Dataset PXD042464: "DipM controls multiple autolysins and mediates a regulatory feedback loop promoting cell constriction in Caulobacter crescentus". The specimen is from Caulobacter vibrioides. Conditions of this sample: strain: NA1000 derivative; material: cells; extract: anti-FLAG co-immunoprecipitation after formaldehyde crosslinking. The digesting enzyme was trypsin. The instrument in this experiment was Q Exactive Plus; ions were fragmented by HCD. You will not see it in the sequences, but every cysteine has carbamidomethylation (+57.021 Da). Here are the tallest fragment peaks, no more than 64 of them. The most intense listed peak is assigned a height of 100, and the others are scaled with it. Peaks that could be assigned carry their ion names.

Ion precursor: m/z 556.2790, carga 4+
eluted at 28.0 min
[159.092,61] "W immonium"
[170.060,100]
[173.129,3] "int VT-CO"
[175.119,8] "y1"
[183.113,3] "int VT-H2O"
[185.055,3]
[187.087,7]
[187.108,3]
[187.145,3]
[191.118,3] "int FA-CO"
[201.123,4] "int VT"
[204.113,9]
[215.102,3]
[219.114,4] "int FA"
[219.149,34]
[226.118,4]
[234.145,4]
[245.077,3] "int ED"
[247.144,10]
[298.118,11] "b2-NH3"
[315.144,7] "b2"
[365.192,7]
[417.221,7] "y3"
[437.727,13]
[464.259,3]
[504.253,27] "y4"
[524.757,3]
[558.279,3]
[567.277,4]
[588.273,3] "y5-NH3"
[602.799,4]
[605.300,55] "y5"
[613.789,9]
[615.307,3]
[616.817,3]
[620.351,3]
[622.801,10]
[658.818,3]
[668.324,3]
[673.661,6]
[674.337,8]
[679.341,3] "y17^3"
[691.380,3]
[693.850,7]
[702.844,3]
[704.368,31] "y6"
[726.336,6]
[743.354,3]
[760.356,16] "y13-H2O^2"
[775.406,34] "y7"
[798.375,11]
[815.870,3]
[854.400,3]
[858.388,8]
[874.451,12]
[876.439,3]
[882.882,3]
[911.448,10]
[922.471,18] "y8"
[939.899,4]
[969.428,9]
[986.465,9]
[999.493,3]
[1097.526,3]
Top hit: WQITREDQDKFAVTSQNR
How sure: near certain
Modified residues: none
Error: -0.3 ppm
Intensity explained: 45%
Backbone bonds with an ion: 9 of 17
Protein: Acetyl-CoA acetyltransferase (CCNA_00544, A0A0H3C5Q0)
Organism: Caulobacter vibrioides
Measured neutral mass: 2221.087 Da
Order not shown by the fragments: I3-K10, Q16-N17